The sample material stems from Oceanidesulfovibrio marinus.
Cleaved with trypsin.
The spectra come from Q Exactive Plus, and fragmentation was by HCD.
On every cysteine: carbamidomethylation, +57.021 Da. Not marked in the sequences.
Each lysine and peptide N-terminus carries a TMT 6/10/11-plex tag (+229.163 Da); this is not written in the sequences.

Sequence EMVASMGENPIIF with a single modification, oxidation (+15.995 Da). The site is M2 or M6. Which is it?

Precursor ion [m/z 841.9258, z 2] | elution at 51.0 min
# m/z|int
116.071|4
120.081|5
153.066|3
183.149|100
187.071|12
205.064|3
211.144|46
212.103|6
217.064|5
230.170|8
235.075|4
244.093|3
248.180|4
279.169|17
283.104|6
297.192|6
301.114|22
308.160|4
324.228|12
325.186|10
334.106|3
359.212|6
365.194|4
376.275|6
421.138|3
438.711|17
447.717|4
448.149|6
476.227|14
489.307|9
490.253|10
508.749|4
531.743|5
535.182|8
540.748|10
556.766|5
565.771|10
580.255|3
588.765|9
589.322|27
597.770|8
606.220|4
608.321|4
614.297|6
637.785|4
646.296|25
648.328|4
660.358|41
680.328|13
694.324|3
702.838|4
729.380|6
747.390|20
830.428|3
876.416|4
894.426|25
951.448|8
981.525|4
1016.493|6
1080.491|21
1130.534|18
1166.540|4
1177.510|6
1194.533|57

Evidence: b3 at 589.322, b4 at 660.358 and b5 at 747.390. Fits M6. Does not fit M2. The location is M6: EMVASM(ox)GENPIIF.

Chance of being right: 90%
Peak labels: imm(F) (120.081); cleaved tag (230.170); y2 (279.169); GEN-H2O internal (283.104); GEN internal (301.114); PII internal (324.228); NPI internal (325.186); M(ox)GE internal (334.106); b1 (359.212); SM(ox)GE internal (421.138); M(ox)GEN internal (448.149); y4 (489.307); b2 (490.253); b3 (589.322); b4 (660.358); b5-H2O (729.380); b5 (747.390); b6-CH4SO (830.428); b6-H2O (876.416); b6 (894.426); b7 (951.448); b8-CH4SO (1016.493); b8 (1080.491); b9-CH4SO (1130.534); a9 (1166.540); b9-NH3 (1177.510); b9 (1194.533)